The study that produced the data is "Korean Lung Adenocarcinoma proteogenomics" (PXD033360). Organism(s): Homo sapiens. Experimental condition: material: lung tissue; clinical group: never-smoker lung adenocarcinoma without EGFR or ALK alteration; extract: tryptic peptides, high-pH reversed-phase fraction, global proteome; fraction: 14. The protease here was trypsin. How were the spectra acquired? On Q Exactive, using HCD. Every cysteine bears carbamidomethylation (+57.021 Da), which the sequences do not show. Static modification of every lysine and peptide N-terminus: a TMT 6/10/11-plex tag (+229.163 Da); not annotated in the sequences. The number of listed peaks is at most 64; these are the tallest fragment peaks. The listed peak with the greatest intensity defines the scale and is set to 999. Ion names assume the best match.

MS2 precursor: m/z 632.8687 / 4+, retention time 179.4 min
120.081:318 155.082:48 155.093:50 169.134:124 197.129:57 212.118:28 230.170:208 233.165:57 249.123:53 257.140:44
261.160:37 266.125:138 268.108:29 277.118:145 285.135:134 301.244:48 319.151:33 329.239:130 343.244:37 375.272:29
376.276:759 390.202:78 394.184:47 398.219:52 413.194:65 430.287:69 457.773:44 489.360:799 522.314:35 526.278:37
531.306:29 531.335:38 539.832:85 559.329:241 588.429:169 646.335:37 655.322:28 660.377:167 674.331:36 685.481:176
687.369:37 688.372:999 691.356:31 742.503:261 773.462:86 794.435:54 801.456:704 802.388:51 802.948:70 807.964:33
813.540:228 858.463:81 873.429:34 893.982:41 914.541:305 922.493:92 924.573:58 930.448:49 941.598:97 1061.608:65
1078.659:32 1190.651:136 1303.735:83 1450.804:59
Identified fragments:
ion	m/z
y1	376.28
y2	489.36
y3	588.43
y4	685.48
y4++	343.24
y5	742.50
y6	813.54
y7	941.60
y8	1078.66
y8++	539.83
y12++	807.96
b1	329.24
b2	430.29
b3	559.33
b4	688.37
b5	801.46
b6	914.54
b7	1061.61
b8	1190.65
b9	1303.74
b10	1450.80
b11++	794.44
b12++	858.46
b13++	893.98
b14++	922.49
y7-NH3	924.57
a1	301.24
a3	531.34
a4	660.38
a5	773.46
int GP	155.08
int PV-CO	169.13
int PV	197.13
int LF-CO	233.17
int FE-CO	249.12
int FH-CO	257.14
int LF	261.16
int HQ	266.13
int FE	277.12
int FH	285.14
int LFE	390.20
int HQAG	394.18
int LFH	398.22
int FHQ	413.19
int LFHQ	526.28
imm F	120.08
whole tag	230.17
Peptide call: VTEELLFELFHQAGPVIK
Estimated probability: 99%
Modified residues: only the fixed ones; Elemental formula: C114[13C]8H192N24[15N]2O31; Calculated mass: 2527.4456 Da; Error: +0.0 ppm; Matched intensity: 92%; Bond coverage: 17 of 17; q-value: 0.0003; Protein: RNA-binding protein 7 (RBM7, Q9Y580); Residues: 21-38; Protein's organism: Homo sapiens; Precursor neutral mass: 2527.446 Da; Order not shown by the fragments: none